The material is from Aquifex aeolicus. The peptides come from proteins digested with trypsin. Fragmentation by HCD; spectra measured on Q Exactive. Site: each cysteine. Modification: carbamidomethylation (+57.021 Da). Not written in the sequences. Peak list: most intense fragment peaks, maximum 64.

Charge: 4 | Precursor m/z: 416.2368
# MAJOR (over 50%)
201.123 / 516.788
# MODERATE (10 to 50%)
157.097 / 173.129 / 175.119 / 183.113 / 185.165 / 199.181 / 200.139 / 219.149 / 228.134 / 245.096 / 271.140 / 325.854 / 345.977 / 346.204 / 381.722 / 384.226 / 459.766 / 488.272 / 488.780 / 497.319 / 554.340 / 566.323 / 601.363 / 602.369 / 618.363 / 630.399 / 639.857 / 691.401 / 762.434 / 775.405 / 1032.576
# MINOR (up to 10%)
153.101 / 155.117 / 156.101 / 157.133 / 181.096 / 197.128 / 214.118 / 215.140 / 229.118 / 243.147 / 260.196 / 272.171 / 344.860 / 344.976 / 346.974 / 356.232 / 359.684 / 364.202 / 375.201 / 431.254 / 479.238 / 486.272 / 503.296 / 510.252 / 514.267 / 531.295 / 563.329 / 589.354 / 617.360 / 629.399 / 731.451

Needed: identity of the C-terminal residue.
R = arginine.

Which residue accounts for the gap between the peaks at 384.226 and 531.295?
They sit 147.069 apart, and that matches phenylalanine (F) (residue mass 147.068).

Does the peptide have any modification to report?
No, none to report.

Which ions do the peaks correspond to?
175.119 -> y1 +R; 272.171 -> y2 +P; 497.319 -> y4 +PK; 554.340 -> y5 +G; 691.401 -> y6 +H; 346.204 -> y6++; 762.434 -> y7 +A; 381.722 -> y7++; 431.254 -> y8++ +V; 459.766 -> y9++ +G; 488.272 -> y10++ +G; 325.854 -> y10+++; 1032.576 -> y11 +G; 516.788 -> y11++; 344.860 -> y11+++; 566.323 -> y12++ +V; 639.857 -> y13++ +F; 157.097 -> b2 +GV; 271.140 -> b3 +N; 384.226 -> b4 +I; 531.295 -> b5 +F; 514.267 -> b5-NH3; 243.147 -> a3; 503.296 -> a5; 200.139 -> int NI-CO; 214.118 -> int VN; 228.134 -> int NI; 375.201 -> int NIF

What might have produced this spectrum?
GVNIFVGGGVAHGPKPR (confidence 99%)

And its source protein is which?
Large ribosomal subunit protein uL4 (rplD, O66432), residues 68 to 84.

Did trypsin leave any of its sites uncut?
No missed sites.

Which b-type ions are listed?
b2, b3, b4 and b5.

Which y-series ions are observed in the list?
y1, y2, y4, y5, y6, y7, y8, y9, y10, y11, y12 and y13.